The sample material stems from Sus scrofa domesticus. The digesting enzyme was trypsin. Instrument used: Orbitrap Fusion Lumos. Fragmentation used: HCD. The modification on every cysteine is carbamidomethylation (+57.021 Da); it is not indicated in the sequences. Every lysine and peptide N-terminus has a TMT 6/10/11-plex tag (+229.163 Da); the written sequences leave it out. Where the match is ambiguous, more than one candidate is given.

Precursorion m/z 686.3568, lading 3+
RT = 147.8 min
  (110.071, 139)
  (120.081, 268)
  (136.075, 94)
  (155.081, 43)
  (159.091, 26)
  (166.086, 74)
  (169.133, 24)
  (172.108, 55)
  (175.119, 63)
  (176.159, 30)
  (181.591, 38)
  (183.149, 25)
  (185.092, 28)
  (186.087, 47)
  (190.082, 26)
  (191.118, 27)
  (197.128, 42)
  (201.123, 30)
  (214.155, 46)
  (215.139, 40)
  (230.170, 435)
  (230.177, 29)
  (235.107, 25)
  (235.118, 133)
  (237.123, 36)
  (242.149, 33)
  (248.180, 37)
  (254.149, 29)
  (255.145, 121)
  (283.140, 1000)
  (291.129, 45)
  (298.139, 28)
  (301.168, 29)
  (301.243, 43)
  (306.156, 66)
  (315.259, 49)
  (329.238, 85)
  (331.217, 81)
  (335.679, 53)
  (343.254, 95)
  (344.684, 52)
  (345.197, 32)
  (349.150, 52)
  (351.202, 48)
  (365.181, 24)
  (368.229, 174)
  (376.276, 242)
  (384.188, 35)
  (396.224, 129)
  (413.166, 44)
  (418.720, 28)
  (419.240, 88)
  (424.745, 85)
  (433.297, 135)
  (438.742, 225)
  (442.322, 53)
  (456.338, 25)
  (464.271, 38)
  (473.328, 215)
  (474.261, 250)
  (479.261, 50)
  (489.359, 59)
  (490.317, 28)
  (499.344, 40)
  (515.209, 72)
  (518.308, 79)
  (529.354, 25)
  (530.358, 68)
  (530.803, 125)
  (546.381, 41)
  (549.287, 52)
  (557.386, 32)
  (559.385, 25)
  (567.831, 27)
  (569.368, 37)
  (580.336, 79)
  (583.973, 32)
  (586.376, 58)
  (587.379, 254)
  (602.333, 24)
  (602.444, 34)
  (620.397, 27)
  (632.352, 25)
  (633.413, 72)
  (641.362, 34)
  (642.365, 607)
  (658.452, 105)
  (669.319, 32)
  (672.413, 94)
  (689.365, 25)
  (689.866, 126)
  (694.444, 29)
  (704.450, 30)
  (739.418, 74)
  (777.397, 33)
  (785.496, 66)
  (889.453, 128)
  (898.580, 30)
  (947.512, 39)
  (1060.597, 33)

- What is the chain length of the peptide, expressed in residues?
  Number of residues: 17.

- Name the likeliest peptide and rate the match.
  TPVDPHAIVPSNTDFAF (very strong, 99%)

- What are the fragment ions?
  642.365,b4
230.170,whole tag
120.081,immonium F
474.261,b7^2
438.742,b6^2
110.071,immonium H
530.803,b8^2
419.240,int. PHAI
331.217,b1
518.308,int. PHAIV
580.336,b9^2
739.418,b5
166.086,y1
515.209,int. PSNTD
306.156,int. PHA
499.344,a3
947.512,b7
237.123,y2
384.188,y3
1060.597,b8

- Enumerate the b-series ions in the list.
  b1, b4, b5, b6, b7, b8 and b9.

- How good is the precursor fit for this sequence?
  The deviation from the calculated m/z of 686.3562 is +0.8 ppm.

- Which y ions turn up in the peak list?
  y1, y2 and y3.

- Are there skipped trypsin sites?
  It has none.